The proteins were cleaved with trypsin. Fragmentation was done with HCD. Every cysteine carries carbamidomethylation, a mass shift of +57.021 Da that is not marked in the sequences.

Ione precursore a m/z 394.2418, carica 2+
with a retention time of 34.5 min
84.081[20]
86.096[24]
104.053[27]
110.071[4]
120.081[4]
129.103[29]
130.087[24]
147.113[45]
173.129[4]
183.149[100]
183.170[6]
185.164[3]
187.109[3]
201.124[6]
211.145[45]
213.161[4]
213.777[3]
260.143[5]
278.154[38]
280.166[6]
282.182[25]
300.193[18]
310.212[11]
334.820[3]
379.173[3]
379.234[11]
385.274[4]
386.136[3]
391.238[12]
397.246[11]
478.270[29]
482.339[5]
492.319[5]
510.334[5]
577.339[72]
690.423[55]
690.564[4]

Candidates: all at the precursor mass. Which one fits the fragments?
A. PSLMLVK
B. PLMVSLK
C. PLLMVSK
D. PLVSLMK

D; PLVSLMK.

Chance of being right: 99%
Identified fragments:
imm K-NH3: 84.081
imm L/I: 86.096
imm M: 104.053
y1-H2O: 129.103
y1-NH3: 130.087
y1: 147.113
int. SL-CO: 173.129
a2: 183.149
int. LV-CO: 185.164
int. VS: 187.109
int. SL: 201.124
b2: 211.145
int. LV: 213.161
y2-H2O: 260.143
y2: 278.154
y5-H2O 2+: 280.166
int. LVS-H2O: 282.182
int. LVS: 300.193
b3: 310.212
b4-H2O: 379.234
y3: 391.238
b4: 397.246
y4: 478.270
b5-H2O: 492.319
b5: 510.334
y5: 577.339
y6: 690.423